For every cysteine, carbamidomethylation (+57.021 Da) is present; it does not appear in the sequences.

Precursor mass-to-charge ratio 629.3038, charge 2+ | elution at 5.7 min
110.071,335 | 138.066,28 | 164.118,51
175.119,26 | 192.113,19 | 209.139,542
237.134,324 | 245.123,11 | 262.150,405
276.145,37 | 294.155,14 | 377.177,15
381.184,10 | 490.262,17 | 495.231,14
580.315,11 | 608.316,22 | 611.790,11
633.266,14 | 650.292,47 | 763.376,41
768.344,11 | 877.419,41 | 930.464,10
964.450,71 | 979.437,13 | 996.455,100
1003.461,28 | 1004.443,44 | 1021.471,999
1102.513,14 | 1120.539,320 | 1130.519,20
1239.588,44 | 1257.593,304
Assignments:
  175.119 y1
  262.150 y2
  377.177 y3
  490.262 y4
  650.292 y5
  763.376 y6
  877.419 y7
  964.450 y8
  1021.471 y9
  1120.539 y10
  237.134 b2
  294.155 b3
  381.184 b4
  495.231 b5
  608.316 b6
  768.344 b7
  996.455 b9
  245.123 y2-17
  633.266 y5-17
  1003.461 y9-18
  1004.443 y9-17
  276.145 b3-18
  979.437 b9-17
  209.139 a2
  580.315 a6
  1257.593 p
  110.071 imm H
Peptide call: HVGSNLCLDSR
Chance of being right: 99%
Other candidates: none
Modified residues: only the fixed ones; Formula: C50H84N18O18S; Theoretical neutral mass: 1256.5932 Da; Explained intensity: 95%; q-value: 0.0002

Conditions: The sample was digested using trypsin. The instrument used was Orbitrap Fusion Lumos.